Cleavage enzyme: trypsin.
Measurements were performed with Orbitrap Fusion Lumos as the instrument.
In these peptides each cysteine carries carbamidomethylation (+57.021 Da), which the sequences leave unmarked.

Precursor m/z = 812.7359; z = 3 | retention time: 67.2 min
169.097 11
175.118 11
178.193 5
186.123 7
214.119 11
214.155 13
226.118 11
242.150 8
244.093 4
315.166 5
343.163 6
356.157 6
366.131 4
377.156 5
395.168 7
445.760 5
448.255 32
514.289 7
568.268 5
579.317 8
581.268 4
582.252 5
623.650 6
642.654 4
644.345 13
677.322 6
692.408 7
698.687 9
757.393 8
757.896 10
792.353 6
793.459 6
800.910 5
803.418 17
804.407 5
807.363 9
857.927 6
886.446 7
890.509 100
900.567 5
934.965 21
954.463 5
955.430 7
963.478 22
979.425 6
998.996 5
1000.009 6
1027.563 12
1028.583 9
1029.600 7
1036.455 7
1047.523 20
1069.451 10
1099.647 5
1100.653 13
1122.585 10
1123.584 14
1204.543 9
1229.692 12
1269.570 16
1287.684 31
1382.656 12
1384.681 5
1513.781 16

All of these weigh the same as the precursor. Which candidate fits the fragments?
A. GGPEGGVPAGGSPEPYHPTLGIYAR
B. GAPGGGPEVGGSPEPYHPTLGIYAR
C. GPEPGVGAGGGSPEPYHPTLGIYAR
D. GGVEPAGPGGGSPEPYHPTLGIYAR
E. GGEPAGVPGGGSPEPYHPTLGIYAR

Candidate D. Match counts for b and y ions: 14 for A, 15 for B, 16 for C, 22 for D and 18 for E.

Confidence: 0.99
Peak assignments: [(175.118, "y1 +R"), (579.317, "y5"), (692.408, "y6 +L"), (793.459, "y7 +T"), (890.509, "y8 +P"), (445.760, "y8++"), (1027.563, "y9 +H"), (514.289, "y9++"), (1287.684, "y11 +PY"), (644.345, "y11++"), (1513.781, "y13 +PE"), (757.393, "y13++"), (800.910, "y14++ +S"), (857.927, "y16++ +GG"), (886.446, "y17++ +G"), (934.965, "y18++ +P"), (963.478, "y19++ +G"), (998.996, "y20++ +A"), (1047.523, "y21++ +P"), (214.119, "b3 +GGV"), (343.163, "b4 +E"), (568.268, "b7 +PAG"), (954.463, "y19-H2O++"), (186.123, "a3"), (315.166, "a4"), (169.097, "int. PA"), (226.118, "int. PAG"), (356.157, "int. PGGGS"), (757.896, "y13++ 13C")]